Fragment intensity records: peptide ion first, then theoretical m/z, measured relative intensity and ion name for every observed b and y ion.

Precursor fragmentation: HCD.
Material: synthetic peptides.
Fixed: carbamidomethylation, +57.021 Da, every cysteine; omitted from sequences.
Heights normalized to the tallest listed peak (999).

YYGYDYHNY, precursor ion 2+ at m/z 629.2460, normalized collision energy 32
182.081 40 y1
296.124 120 y2
327.134 320 b2
384.155 200 b3
433.183 999 y3
596.246 350 y4
662.246 20 b5
711.273 230 y5
874.337 110 y6
931.358 889 y7
1076.411 20 b8
1094.421 230 y8

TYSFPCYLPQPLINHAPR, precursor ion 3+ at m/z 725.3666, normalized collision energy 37
175.119 40 y1
240.638 20 y4²⁺
265.118 519 b2
272.172 150 y2
297.659 20 y5²⁺
343.209 110 y3
352.150 230 b3
354.201 20 y6²⁺
410.743 10 y7²⁺
459.269 170 y8²⁺
480.268 120 y4
571.825 110 y10²⁺
594.311 200 y5
628.367 30 y11²⁺
707.395 160 y6
820.479 50 y7
838.440 20 y14²⁺
917.532 649 y8
1045.590 60 y9
1142.643 999 y10
1255.727 90 y11
1418.790 50 y12
1578.821 20 y13

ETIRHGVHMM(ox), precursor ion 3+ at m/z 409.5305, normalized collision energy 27
166.053 999 y1
231.098 38 b2
297.094 243 y2
319.174 38 b5²⁺
434.153 51 y3
442.205 64 y7²⁺
465.749 487 b8²⁺
498.747 256 y8²⁺
500.283 38 b4
531.269 346 b9²⁺
533.221 38 y4
549.271 282 y9²⁺
590.242 128 y5
694.363 26 b6
727.301 51 y6
793.432 230 b7
930.490 38 b8

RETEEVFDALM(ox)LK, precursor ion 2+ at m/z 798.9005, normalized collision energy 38
147.113 310 y1
260.197 270 y2
286.151 30 b2
372.680 40 b6²⁺
387.199 20 b3
407.232 140 y3
446.214 50 b7²⁺
503.727 120 b8²⁺
516.241 90 b4
520.316 20 y4
539.246 60 b9²⁺
591.353 40 y5
595.788 10 b10²⁺
645.284 300 b5
744.352 450 b6
891.421 90 b7
1006.448 999 b8
1077.485 649 b9
1190.569 320 b10
1337.604 50 b11

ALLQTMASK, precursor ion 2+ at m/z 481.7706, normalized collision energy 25
147.113 30 y1
185.128 549 b2
234.145 60 y2
298.213 110 b3
305.182 60 y3
333.168 20 y6²⁺
389.710 470 y7²⁺
426.271 20 b4
436.222 70 y4
446.252 80 y8²⁺
537.270 370 y5
665.329 549 y6
778.413 999 y7
891.497 30 y8

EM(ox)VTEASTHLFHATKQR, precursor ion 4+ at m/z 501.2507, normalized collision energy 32
175.119 120 y1
216.140 50 y3²⁺
277.085 130 b2
302.182 90 y5²⁺
303.178 80 y2
370.712 90 y6²⁺
379.881 80 y9³⁺
431.272 80 y3
442.574 80 y11³⁺
444.246 100 y7²⁺
466.253 230 y12³⁺
500.788 160 y8²⁺
509.267 50 y13³⁺
532.320 210 y4
542.950 589 y14³⁺
569.317 310 y9²⁺
575.973 240 y15³⁺
603.357 200 y5
619.841 170 y10²⁺
663.357 410 y11²⁺
698.876 999 y12²⁺
740.416 110 y6
763.397 579 y13²⁺
813.921 370 y14²⁺
887.485 190 y7
1000.569 60 y8

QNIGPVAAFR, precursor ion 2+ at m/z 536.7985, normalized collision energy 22
175.119 50 y1
243.109 360 b2
322.187 110 y2
330.695 300 y6²⁺
356.193 290 b3
359.206 180 y7²⁺
393.224 210 y3
413.214 90 b4
415.748 170 y8²⁺
464.262 450 y4
472.769 20 y9²⁺
563.330 50 y5
660.383 579 y6
717.404 999 y7
830.488 280 y8
944.531 30 y9